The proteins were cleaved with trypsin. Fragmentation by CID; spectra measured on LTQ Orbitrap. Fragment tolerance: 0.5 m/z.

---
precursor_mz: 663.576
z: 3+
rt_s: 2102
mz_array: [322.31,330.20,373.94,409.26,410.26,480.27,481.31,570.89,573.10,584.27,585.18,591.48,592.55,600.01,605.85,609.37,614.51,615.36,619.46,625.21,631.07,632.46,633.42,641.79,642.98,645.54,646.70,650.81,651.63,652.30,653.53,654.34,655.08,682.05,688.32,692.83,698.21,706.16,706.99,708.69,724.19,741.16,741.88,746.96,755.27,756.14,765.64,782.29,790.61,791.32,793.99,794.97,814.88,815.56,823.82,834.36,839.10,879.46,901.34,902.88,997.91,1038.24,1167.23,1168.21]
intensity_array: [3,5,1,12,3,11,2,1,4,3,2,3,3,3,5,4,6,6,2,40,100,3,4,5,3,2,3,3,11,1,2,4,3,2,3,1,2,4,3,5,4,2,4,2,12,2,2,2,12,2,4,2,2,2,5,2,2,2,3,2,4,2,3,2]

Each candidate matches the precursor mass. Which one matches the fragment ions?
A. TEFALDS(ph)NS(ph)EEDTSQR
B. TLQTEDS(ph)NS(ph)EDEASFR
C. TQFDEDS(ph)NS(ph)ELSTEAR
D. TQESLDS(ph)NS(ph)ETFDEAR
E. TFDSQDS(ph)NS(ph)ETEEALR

The peptide is TLQTEDS(ph)NS(ph)EDEASFR (B). Counting the matched b and y ions gives 3 for A, 10 for B, 1 for C, 1 for D and 1 for E.

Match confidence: 0.95
Fragment assignments: 631.07 -> prec-H3PO4^3, 790.61 -> b13^2, 409.26 -> y3, 755.27 -> b12^2, 480.27 -> y4, 651.63 -> y10^2, 641.79 -> b11-H3PO4^2, 823.82 -> y13^2, 708.69 -> y11^2, 741.88 -> b13-H3PO4^2, 609.37 -> y5, 633.42 -> b10^2, 584.27 -> b10-H3PO4^2, 688.32 -> b6, 322.31 -> y2, 410.26 -> y3 isotope, 481.31 -> y4 isotope, 834.36 -> b14^2